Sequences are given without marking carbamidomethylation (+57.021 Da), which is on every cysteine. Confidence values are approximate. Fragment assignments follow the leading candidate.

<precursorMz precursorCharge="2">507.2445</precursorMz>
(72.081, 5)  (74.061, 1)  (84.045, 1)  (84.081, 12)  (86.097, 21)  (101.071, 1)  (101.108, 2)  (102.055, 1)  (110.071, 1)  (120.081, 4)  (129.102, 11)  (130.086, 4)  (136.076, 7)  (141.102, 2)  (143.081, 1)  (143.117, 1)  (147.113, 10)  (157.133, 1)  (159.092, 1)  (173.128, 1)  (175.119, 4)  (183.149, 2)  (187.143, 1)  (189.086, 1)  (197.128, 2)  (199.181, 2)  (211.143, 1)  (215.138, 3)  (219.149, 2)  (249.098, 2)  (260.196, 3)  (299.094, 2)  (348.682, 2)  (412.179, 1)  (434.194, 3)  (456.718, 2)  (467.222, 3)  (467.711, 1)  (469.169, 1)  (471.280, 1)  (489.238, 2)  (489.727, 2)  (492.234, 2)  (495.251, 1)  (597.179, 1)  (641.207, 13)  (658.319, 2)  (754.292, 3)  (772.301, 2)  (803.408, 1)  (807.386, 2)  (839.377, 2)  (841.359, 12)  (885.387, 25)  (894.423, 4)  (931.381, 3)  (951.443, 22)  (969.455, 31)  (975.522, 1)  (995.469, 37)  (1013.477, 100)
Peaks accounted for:
ion	m/z
immonium V	72.081
a1+	74.061
immonium E-H2O	84.045
immonium K-NH3	84.081
immonium L/I	86.097
immonium K	101.108
immonium E	102.055
y1-H2O+	129.102
y1-NH3+	130.086
y1+	147.113
b2+	189.086
y2+	260.196
y6++	348.682
y8++	456.718
b6+	641.207
b7+	754.292
y7-H2O+	807.386
y8-H2O+	894.423
precursor+	1013.477
Leading candidate: TSEAVDILK and a calcium ion in place of two protons (+37.947 Da), position not fixed by the fragments, probability 0.75
Precursor neutral mass: 1012.474 Da

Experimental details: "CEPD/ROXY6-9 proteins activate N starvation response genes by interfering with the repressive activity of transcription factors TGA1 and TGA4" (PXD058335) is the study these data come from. The specimen is from Arabidopsis thaliana. Experimental condition: strain: Col-0; material: root; treatment: biotin 150 µM, 1 h; extract: streptavidin pull-down of biotinylated proteins. The enzyme used for digestion was trypsin. Measured on Q Exactive HF. Charge deconvolution was applied to those fragments whose charge was readable.